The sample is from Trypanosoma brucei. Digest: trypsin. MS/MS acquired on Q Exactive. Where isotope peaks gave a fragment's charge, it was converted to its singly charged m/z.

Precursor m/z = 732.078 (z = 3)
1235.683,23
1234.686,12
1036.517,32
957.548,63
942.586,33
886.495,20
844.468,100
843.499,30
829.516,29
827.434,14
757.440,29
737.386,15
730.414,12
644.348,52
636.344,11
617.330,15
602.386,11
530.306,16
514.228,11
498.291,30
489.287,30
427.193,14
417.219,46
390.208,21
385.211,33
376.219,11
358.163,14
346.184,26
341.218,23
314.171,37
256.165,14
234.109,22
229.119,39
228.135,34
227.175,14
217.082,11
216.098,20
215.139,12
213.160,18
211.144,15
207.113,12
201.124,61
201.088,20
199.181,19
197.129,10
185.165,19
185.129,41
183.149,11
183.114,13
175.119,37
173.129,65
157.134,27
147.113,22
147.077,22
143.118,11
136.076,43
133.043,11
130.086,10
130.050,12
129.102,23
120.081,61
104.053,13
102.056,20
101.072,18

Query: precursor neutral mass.
It comes to 2193.212 Da, via (m/z − 1.00728) × 3.

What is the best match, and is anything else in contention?
ALAEILPSQNSLLSLNIAGNR
Certainty: 0.99

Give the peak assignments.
{"imm(Q)": 101.072, "imm(E)": 102.056, "a2": 157.134, "y1": 175.119, "b2": 185.129, "b3": 256.165, "internal LAE": 314.171, "internal LNI": 341.218, "y3": 346.184, "b4": 385.211, "y4": 417.219, "internal PSQN": 427.193, "b5": 498.291, "internal PSQNS": 514.228, "y5": 530.306, "y6": 644.348, "y7": 757.440, "y8-NH3": 827.434, "y8": 844.468, "y9": 957.548}

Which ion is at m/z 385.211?
The ion b4 gives the peak at m/z 385.211; it corresponds to the first 4 residues (ALAE), charge 1+.

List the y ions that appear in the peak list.
y1, y3, y4, y5, y6, y7, y8 and y9.

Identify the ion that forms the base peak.
What appears at m/z 844.468 is y8, namely the last 8 residues (SLNIAGNR), charge 1+.